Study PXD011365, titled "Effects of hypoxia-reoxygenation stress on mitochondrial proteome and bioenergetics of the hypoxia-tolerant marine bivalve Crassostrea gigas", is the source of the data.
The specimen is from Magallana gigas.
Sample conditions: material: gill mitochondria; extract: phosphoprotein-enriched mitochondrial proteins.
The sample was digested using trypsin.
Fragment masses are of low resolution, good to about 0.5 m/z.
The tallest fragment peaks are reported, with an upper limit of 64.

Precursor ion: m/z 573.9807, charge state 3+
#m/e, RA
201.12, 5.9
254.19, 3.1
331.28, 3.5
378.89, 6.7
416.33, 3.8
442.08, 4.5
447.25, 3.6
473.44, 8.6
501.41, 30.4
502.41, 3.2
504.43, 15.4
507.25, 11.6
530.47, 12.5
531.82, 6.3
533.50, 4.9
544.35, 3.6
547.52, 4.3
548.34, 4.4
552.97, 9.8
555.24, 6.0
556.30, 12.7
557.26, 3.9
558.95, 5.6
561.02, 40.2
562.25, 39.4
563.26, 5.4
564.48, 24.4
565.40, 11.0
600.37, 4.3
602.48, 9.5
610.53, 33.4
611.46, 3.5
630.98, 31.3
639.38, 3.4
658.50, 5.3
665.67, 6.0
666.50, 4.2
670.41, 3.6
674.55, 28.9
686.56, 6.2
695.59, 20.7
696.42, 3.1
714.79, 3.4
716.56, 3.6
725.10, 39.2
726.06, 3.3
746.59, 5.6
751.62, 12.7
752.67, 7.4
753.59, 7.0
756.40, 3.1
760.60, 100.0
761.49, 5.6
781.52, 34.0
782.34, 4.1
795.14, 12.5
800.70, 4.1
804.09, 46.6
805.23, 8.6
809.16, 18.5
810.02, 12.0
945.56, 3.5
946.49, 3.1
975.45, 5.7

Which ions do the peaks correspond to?
y4 (473.44) | y6 (756.40) | y7 2+ (447.25) | y8 2+ (504.43) | y9 2+ (561.02) | y10 2+ (610.53) | y11 2+ (674.55) | y12 2+ (725.10) | y13 2+ (760.60) | y13 3+ (507.25) | y14 2+ (804.09) | b2 (201.12) | b5 (501.41) | b6 (600.37) | y13-H2O 2+ (751.62) | y14-H2O 2+ (795.14) | b3-H2O (254.19) | b5 isotope (502.41)

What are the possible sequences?
LSATQVLNHPWVAQR - very high

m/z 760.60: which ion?
You are looking at y13 2+ at m/z 760.60, which corresponds to the last 13 residues (ATQVLNHPWVAQR), charge 2+.

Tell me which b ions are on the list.
b2, b5 and b6.

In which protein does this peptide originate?
Ribosomal protein S6 kinase (A0A8W8J9Q4), residues 661 to 675 (other genes whose proteins hold it: 1).